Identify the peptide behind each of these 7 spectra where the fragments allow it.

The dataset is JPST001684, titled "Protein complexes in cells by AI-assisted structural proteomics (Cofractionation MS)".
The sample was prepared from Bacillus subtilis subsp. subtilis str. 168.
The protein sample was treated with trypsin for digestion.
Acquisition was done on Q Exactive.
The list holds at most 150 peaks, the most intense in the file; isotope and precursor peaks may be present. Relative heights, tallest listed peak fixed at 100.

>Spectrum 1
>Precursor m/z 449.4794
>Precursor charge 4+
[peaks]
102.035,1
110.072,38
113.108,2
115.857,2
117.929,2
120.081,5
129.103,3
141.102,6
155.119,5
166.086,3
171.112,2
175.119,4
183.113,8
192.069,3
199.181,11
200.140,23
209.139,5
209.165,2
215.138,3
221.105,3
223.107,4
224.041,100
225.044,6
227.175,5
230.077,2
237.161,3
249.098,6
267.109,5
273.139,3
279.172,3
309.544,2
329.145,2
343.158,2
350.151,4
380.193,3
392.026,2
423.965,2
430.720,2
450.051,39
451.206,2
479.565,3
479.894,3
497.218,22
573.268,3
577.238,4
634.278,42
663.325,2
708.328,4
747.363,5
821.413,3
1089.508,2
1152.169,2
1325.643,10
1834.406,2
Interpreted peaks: no ion series assigned
Potential peptides: unidentified

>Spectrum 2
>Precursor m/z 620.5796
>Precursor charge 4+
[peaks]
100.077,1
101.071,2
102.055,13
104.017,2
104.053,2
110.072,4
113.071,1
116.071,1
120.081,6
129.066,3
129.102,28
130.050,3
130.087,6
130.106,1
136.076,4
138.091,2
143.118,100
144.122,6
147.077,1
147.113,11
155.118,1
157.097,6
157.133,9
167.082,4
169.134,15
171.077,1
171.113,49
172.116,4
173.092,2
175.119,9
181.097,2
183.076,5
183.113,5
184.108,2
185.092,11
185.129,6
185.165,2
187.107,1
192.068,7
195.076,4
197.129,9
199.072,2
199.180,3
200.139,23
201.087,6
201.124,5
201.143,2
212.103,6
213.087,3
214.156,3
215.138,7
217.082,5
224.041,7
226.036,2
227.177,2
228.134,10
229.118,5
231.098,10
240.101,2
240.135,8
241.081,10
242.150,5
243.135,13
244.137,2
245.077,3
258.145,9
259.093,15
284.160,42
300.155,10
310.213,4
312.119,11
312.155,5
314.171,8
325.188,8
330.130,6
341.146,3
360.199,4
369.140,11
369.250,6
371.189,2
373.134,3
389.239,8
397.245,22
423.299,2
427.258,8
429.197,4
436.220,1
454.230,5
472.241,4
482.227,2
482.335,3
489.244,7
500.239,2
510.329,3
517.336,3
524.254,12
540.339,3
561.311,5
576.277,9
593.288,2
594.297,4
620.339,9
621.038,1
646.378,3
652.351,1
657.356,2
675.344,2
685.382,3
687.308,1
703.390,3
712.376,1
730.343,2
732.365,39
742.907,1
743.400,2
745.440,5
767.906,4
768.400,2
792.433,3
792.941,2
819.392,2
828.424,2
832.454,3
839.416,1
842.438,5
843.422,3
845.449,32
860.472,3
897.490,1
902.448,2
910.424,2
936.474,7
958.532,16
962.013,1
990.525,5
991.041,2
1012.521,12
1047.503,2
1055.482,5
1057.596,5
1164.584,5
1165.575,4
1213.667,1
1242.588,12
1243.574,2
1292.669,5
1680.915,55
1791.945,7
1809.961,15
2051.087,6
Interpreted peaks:
  147.11 y1 +K
  389.24 y3 +IE
  517.34 y4 +K
  646.38 y5 +E
  745.44 y6 +V
  860.47 y7 +D
  325.19 y8(3+) +I
  1213.67 y10 +PE[+14.0157]
  685.38 y11(2+) +R
  742.91 y12(2+) +D
  792.43 y13(2+) +V
  1680.92 y14 +P
  1809.96 y15 +E
  962.01 y16(2+) +I
  990.53 y17(2+) +G
  2051.09 y18 +A
  171.11 b2 +AV
  300.16 b3 +E
  429.20 b4 +E
  500.24 b5 +A
  129.10 y1-H2O
  130.09 y1-NH3
  258.15 y2-H2O
  832.45 y14-NH3(2+)
  1791.95 y15-H2O
  482.23 b5-H2O
  143.12 a2
  472.24 a5
  242.15 AGI internal
  312.12 EEA-H2O internal
  312.16 PVD internal
  330.13 EEA internal
  371.19 EAGI internal
  102.06 imm(E)
  130.11 y1-H2O isotope
  144.12 a2 isotope
  172.12 b2 isotope
  792.94 y13(2+) isotope
Potential peptides:
1. AVEEAGIEPVDRPE[+14.0157]IDVEKIEK, 0.45
2. AVEEAGIEPVDR[+14.0157]PEIDVEKIEK, 0.35
3. AVEEAGIEPVD[+14.0157]RPEIDVEKIEK, 0.05
These differ only in where the modification sits.
Source protein: Trigger factor (tig, P80698) | Protein's organism: Bacillus subtilis

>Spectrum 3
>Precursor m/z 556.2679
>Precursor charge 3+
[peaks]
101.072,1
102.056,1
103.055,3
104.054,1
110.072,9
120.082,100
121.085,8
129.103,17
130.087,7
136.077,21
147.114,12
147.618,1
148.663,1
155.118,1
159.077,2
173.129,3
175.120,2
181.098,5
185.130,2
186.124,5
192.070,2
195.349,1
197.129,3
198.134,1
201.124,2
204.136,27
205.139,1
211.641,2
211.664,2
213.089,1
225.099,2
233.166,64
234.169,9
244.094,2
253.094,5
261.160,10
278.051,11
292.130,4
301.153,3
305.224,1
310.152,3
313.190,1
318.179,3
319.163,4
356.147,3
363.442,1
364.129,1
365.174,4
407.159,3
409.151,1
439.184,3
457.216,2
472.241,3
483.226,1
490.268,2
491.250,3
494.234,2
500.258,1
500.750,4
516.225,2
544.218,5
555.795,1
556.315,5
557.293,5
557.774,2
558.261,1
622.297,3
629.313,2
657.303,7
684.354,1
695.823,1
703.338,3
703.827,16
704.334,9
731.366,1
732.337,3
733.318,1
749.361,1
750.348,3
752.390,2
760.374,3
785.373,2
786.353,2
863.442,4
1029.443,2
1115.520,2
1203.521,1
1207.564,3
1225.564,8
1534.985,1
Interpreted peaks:
  147.11 y1 +K
  204.14 y2 +G
  319.16 y3 +N[+0.9840]
  491.25 y5 +TA
  750.35 y7 +QM
  863.44 y8 +I
  500.75 y9(2+) +H
  1115.52 y10 +D
  558.26 y10(2+)
  703.83 y12(2+) +YQ
  760.37 y13(2+) +I
  261.16 b2 +FI
  732.34 b12(2+)
  129.10 y1-H2O
  130.09 y1-NH3
  186.12 y2-H2O
  301.15 y3-H2O
  733.32 y7-NH3
  1225.56 y11-H2O
  786.35 b6-H2O
  233.17 a2
  225.10 DH-CO internal
  244.09 QD internal
  253.09 DH internal
  292.13 YQ internal
  407.16 YQD internal
  544.22 YQDH internal
  101.07 imm(Q)
  104.05 imm(M)
  110.07 imm(H)
  120.08 imm(F)
  136.08 imm(Y)
  121.09 imm(F) isotope
  205.14 y2 isotope
  234.17 a2 isotope
  704.33 y12(2+) isotope
Potential peptides:
1. FIYQDHIQMTAN[+0.9840]GK, 0.98
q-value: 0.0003 | Source protein: D-alanine--D-alanyl carrier protein ligase (dltA, P39581) | Protein's organism: Bacillus subtilis | Residues whose order the peaks leave open: Y3-Q4, Q8-M9, T10-A11

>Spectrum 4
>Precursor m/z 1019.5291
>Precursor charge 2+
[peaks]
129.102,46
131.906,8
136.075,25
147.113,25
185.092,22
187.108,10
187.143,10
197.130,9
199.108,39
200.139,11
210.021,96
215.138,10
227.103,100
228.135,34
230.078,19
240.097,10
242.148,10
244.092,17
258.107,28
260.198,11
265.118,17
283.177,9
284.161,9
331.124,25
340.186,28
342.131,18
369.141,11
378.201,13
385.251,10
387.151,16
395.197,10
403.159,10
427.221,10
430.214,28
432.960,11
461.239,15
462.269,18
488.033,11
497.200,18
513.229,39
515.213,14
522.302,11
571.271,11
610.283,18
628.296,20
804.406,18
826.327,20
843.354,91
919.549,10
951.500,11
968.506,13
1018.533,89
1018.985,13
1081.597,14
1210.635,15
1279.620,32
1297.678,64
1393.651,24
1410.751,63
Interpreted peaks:
  147.11 y1 +K
  260.20 y2 +L
  968.51 y8
  1081.60 y9 +I
  1210.64 y10 +E
  1297.68 y11 +S
  1410.75 y12 +I
  258.11 b3 +EGA
  387.15 b4 +E
  515.21 b5 +Q
  628.30 b6 +I
  129.10 y1-H2O
  340.19 y3-NH3
  951.50 y8-NH3
  240.10 b3-H2O
  369.14 b4-H2O
  497.20 b5-H2O
  610.28 b6-H2O
Potential peptides:
1. EGAEQIISEIQNQLQN[-17.0265]LK, 0.45
2. EGAEQIISEIQN[-17.0265]QLQNLK, 0.15
3. EGAEQIISEIQ[-17.0265]NQLQNLK, 0.05
4. EGAEQIISEIQNQ[-17.0265]LQNLK, 0.05
These differ only in where the modification sits.

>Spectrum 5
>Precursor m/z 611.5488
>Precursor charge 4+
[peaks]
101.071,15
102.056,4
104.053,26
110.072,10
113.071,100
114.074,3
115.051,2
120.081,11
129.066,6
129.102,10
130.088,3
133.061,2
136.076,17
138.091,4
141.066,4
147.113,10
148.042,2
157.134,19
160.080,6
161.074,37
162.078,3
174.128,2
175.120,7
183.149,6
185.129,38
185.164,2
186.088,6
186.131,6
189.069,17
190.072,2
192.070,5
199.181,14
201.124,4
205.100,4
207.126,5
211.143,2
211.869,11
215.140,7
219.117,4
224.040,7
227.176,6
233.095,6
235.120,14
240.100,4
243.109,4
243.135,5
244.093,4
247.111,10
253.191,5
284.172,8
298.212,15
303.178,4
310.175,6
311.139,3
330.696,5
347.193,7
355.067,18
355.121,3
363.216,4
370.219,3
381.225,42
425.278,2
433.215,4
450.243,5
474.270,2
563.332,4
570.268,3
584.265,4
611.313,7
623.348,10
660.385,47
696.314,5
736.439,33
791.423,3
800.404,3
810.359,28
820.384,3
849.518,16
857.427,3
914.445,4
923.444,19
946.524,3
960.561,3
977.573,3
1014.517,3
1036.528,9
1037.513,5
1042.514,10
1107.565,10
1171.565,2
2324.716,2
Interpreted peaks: no ion series assigned
Potential peptides: no peptide assigned

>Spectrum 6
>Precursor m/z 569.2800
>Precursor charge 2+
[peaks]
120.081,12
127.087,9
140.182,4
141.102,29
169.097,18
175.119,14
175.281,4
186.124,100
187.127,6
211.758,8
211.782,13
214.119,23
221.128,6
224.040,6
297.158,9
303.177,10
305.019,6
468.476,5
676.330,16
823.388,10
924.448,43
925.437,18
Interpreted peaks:
  175.12 y1 +R
  303.18 y2 +Q
  676.33 y5 +TE[+14.0157]E
  823.39 y6 +F
  924.45 y7 +T
  214.12 b2 +NV
  297.16 b3-H2O
  186.12 a2
  120.08 imm(F)
  187.13 a2 isotope
Potential peptides:
1. NVTFTE[+14.0157]EQR, 0.45
2. NVTFTEE[+14.0157]QR, 0.45
These differ only in where the modification sits.
Source protein: DNA-directed RNA polymerase subunit beta' (rpoC, P37871) | Protein's organism: Bacillus subtilis

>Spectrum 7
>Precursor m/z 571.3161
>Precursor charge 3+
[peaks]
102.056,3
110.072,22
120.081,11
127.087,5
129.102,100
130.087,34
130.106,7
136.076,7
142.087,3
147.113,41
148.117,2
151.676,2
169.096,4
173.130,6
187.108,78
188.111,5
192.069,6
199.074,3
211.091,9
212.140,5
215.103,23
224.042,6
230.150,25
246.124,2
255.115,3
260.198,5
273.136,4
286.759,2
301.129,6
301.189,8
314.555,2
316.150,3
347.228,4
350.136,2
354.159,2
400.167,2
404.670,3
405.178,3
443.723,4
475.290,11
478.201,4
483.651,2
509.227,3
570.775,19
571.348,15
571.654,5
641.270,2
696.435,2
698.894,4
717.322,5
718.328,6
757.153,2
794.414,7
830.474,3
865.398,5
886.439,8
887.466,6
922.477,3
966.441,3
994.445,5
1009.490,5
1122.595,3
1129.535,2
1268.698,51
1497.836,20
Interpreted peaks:
  147.11 y1 +K
  260.20 y2 +I
  347.23 y3 +S
  475.29 y4 +Q
  1268.70 y11
  698.89 y12(2+) +K
  1497.84 y13 +T
  215.10 b2 +DV
  316.15 b3 +T
  129.10 y1-H2O
  130.09 y1-NH3
  187.11 a2
  212.14 TK-H2O internal
  230.15 TK internal
  130.11 y1-H2O isotope
  148.12 y1 isotope
  188.11 a2 isotope
Potential peptides:
1. DVTKPQRPSLN[+0.9840]QSIK, 0.60
2. DVTKPQ[+0.9840]RPSLNQSIK, 0.30
These differ only in where the modification sits.
Source protein: Cell division protein FtsZ (ftsZ, P17865) | Protein's organism: Bacillus subtilis